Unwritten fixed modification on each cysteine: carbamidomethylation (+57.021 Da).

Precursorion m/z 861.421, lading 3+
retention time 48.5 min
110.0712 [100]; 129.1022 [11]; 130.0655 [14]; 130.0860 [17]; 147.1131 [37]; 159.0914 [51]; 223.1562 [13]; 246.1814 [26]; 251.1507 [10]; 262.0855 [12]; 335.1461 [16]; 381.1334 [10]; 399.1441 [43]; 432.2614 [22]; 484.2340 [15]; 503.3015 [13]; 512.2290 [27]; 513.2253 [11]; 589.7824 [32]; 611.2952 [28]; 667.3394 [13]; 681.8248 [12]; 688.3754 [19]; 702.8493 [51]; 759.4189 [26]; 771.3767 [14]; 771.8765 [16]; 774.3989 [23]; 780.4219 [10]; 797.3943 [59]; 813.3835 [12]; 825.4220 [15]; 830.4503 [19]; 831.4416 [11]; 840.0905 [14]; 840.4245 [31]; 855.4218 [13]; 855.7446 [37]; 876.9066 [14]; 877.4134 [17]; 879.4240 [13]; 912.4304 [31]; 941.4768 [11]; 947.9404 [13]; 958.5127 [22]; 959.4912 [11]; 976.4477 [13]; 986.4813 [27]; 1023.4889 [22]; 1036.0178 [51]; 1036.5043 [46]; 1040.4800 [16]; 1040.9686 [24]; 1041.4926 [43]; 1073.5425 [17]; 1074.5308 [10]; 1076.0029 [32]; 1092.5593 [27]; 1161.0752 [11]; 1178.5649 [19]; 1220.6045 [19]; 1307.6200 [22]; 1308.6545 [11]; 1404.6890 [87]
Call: M[+15.9949]NHIVTLSEHPSFDQAAGQAWVK, high, 99%
Elemental formula: C114H172N32O35S | Calculated monoisotopic mass: 2581.2384 Da | Matched intensity: 85% | Bonds covered: 19 of 22 | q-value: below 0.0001 | Taxon: Mus musculus | Neutral mass: 2581.241 Da
Interpreted peaks: 147.1131 is y1 +K; 246.1814 is y2 +V; 432.2614 is y3 +W; 503.3015 is y4 +A; 688.3754 is y6 +GQ; 759.4189 is y7 +A; 830.4503 is y8 +A; 958.5127 is y9 +Q; 1073.5425 is y10 +D; 1220.6045 is y11 +F; 1307.6200 is y12 +S; 1404.6890 is y13 +P; 702.8493 is y13²⁺; 771.3767 is y14²⁺ +H; 879.4240 is y16²⁺ +SE; 986.4813 is y18²⁺ +TL; 1036.0178 is y19²⁺ +V; 1092.5593 is y20²⁺ +I; 1161.0752 is y21²⁺ +H; 774.3989 is y21³⁺; 262.0855 is b2 +M[+15.9949]N; 399.1441 is b3 +H; 512.2290 is b4 +I; 611.2952 is b5 +V; 825.4220 is b7 +TL; 1041.4926 is b9 +SE; 1178.5649 is b10 +H; 589.7824 is b10²⁺; 681.8248 is b12²⁺ +PS; 876.9066 is b15²⁺ +FDQ; 912.4304 is b16²⁺ +A; 947.9404 is b17²⁺ +A; 976.4477 is b18²⁺ +G; 1040.4800 is b19²⁺ +Q; 1076.0029 is b20²⁺ +A; 129.1022 is y1-H2O; 130.0860 is y1-NH3; 941.4768 is y9-NH3; 335.1461 is b3-CH4SO; 381.1334 is b3-H2O; 1023.4889 is b9-H2O; 484.2340 is a4; 840.0905 is precursor-CH4SO³⁺; 855.4218 is precursor-H2O³⁺; 855.7446 is precursor-NH3³⁺; 223.1562 is int HI-CO; 251.1507 is int HI; 110.0712 is immonium H; 159.0914 is immonium W; 771.8765 is y14²⁺ M+1; 840.4245 is precursor-CH4SO³⁺ M+1; 877.4134 is b15²⁺ M+1

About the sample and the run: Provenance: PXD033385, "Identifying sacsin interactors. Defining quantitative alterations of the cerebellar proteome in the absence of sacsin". Species listed for the study: Homo sapiens and Mus musculus. Sample details: strain: C57BL/6; material: cerebellum; genotype: Sacs knockout; extract: whole tissue lysate (8 M urea); method: Orbitrap Exploris 480. Digestion: trypsin. Fragmentation = HCD.